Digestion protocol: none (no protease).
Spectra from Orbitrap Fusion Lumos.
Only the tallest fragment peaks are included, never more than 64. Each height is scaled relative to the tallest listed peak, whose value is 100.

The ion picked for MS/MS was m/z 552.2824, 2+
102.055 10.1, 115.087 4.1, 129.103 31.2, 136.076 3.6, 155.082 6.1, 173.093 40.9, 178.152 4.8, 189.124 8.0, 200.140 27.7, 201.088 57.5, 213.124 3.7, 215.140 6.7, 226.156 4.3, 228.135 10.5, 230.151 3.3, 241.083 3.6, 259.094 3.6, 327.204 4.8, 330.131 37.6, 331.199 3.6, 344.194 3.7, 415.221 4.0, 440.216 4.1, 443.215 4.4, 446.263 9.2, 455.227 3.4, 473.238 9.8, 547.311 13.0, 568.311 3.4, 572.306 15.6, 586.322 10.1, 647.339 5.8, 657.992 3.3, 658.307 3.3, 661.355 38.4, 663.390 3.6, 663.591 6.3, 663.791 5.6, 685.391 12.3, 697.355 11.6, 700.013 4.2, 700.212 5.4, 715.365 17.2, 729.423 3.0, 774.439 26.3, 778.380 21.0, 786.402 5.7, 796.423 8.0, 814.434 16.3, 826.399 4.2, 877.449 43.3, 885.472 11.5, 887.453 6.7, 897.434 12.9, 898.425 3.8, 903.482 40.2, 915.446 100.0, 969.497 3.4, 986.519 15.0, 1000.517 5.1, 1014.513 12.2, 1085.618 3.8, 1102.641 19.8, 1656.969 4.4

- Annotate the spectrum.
  102.055 = imm(E), 173.093 = a2, 189.124 = y2, 200.140 = internal IN-CO, 201.088 = b2, 228.135 = internal IN, 230.151 = internal TK, 241.083 = internal EE-H2O, 259.094 = internal EE, 330.131 = b3, 344.194 = internal NTK, 415.221 = a4, 443.215 = b4, 446.263 = y4, 473.238 = internal NTKE, 547.311 = y5, 658.307 = b6, 661.355 = y6, 774.439 = y7, 786.402 = b7, 885.472 = y8-H2O, 887.453 = a8, 897.434 = b8-H2O, 898.425 = b8-NH3, 903.482 = y8, 915.446 = b8, 986.519 = a9, 1014.513 = b9

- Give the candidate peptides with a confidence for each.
  AEEINTKEVA, probability 99%

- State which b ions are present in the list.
  b2, b3, b4, b6, b7, b8 and b9.